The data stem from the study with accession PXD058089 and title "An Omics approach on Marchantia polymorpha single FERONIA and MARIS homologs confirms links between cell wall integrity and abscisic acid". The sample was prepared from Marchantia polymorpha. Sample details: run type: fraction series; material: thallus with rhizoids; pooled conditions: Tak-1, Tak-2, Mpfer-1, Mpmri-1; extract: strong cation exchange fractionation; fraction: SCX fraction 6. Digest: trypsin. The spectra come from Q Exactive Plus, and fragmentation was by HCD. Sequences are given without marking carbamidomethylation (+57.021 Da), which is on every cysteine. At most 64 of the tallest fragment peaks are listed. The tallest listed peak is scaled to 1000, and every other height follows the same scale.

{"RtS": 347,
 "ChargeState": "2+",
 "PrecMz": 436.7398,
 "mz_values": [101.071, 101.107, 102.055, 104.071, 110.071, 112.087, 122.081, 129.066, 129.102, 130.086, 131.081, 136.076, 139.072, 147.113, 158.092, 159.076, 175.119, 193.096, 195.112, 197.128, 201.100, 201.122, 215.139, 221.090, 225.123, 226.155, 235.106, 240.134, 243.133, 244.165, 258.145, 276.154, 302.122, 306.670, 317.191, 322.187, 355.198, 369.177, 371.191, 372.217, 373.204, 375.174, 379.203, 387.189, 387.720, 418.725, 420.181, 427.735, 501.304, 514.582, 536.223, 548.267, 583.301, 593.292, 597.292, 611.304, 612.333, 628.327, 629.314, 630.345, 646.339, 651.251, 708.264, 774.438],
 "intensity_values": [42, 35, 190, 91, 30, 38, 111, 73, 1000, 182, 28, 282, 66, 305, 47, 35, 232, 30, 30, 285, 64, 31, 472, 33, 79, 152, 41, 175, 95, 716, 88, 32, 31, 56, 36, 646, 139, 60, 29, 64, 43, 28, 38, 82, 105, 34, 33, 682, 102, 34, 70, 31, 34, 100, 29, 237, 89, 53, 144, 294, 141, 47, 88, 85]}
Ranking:
  EIEKEPK (50%)
  ELEKEPK (50%)
Precursor neutral mass: 871.465 Da
Explained peaks, taking the likeliest candidate: 101.107 (imm. K), 102.055 (a1), 129.102 (y1-H2O), 130.086 (y1-NH3), 147.113 (y1), 215.139 (a2), 225.123 (b2-H2O), 226.155 (y2-H2O), 240.134 (EK-H2O internal), 243.133 (b2), 244.165 (y2), 258.145 (EK internal), 306.670 (y5-H2O^2), 355.198 (y3-H2O), 369.177 (EKE-H2O internal), 372.217 (y6^2), 373.204 (y3), 387.189 (EKE internal), 427.735 (prec-H2O^2), 501.304 (y4), 611.304 (b5-H2O), 612.333 (y5-H2O), 629.314 (b5), 630.345 (y5)